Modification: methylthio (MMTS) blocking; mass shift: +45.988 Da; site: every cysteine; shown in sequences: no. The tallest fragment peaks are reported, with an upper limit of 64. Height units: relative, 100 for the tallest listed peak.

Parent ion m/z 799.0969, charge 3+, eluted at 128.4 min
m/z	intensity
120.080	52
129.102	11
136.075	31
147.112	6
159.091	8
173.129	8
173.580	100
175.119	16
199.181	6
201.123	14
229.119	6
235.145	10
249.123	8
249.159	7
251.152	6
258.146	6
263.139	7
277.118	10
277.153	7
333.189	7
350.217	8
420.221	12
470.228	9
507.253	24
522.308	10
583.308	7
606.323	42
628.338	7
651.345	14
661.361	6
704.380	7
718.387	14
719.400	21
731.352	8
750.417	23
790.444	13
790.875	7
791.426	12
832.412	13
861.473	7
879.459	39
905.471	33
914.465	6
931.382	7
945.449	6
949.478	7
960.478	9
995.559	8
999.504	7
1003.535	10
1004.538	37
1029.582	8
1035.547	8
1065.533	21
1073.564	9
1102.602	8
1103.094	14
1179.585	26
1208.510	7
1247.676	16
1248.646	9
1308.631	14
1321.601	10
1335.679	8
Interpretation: ETSLGLLTGYLGSVVDAIVSSTGR
Reliability: 0.90
PTMs: none; Chemical formula: C104H175N27O37; Theoretical neutral mass: 2394.2642 Da; Precursor error: +1.9 ppm; Explained intensity: 31%; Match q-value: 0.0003; From protein: RasGAP-activating-like protein 1 (Rasal1, Q9Z268); Residues: 408-431; Taxon: Mus musculus; Residues whose order the peaks leave open: E1-Y10, G12-V14, T22-G23
Ion assignments: 606.323 y(6); 1004.538 y(10); 905.471 y(9); 136.075 imm. Y; 507.253 y(5); 719.400 y(7); 175.119 y(1); 1247.676 y(13); 790.444 y(8); 420.221 y(4); 470.228 b(5)-H2O; 1035.547 b(10); 583.308 b(6)-H2O; 333.189 y(3); 258.146 internal SLG

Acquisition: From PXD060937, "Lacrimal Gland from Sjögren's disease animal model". The biological source of the sample is Mus musculus. Experimental condition: material: lacrimal gland; strain: NOR/LtJ (NOD-derived); health: Sjögren's disease model (dry eye); time: 38 weeks of age; extract: urea lysate, S-Trap tryptic digest. Digestion of the proteins employed trypsin. Instrument: Orbitrap Fusion ETD; fragmentation: HCD.